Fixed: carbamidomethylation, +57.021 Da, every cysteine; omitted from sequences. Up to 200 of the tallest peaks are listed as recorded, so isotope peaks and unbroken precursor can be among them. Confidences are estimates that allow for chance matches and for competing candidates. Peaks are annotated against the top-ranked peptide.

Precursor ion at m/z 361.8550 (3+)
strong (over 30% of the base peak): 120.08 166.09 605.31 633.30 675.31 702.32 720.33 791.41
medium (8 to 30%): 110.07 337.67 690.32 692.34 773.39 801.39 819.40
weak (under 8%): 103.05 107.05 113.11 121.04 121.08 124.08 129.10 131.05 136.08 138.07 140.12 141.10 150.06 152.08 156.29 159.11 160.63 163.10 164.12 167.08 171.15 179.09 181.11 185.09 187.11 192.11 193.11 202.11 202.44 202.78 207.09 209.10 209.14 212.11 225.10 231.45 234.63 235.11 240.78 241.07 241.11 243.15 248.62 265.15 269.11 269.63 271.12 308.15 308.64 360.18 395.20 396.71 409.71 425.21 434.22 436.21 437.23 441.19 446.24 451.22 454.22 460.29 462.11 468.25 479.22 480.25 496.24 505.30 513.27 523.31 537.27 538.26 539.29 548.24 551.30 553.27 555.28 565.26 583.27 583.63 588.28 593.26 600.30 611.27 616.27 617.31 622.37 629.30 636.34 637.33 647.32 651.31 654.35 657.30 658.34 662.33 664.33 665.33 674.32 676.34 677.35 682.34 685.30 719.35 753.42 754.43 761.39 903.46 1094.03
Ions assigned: imm. H at 110.07, imm. F at 120.08, imm. F+i at 121.08, internal-SV-CO at 159.11, y1 at 166.09, internal-AH-CO at 181.11, internal-SV at 187.11, internal-HS-H2O at 207.09, internal-AH at 209.10, internal-HS at 225.10, a2 at 241.11, b4^2 at 248.62, y2 at 265.15, b2 at 269.11, b5-H2O^2 at 308.15, b5-NH3^2 at 308.64, internal-AHSV at 395.20, b3 at 425.21, b8-NH3^2 at 451.22, a4 at 468.25, b4-NH3 at 479.22, b4 at 496.24, a5 at 605.31, b5-NH3 at 616.27, b5 at 633.30, a6 at 692.34, b6-H2O at 702.32, b6 at 720.33, a7 at 791.41, b7-H2O at 801.39, b7 at 819.40
Top hit: HMRAHSVVF (99%)
Monoisotopic mass: 1082.5444 Da | Error: -1.1 ppm | Share of listed intensity explained: 75% | Source protein: Zinc finger protein 516 (ZNF516, Q92618) | Protein positions: 1116-1124 | Observed mass: 1082.543 Da

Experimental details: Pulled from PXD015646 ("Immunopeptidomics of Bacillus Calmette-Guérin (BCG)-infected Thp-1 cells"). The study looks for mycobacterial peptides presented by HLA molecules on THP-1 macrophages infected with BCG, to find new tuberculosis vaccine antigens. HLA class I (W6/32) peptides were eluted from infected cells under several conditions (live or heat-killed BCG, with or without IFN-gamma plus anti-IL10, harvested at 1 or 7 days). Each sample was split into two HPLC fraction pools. Recorded for this sample: organism: Homo sapiens infected with Mycobacterium bovis BCG; strain: THP-1; material: macrophage-like cells (PMA-differentiated); treatment: infection with BCG-GFP; extract: HLA class I-bound peptides (W6/32 immunoprecipitation); fraction: pooled odd HPLC fractions. The spectra come from peptides that were not subjected to protease digestion. Instrument used: Orbitrap Fusion Lumos.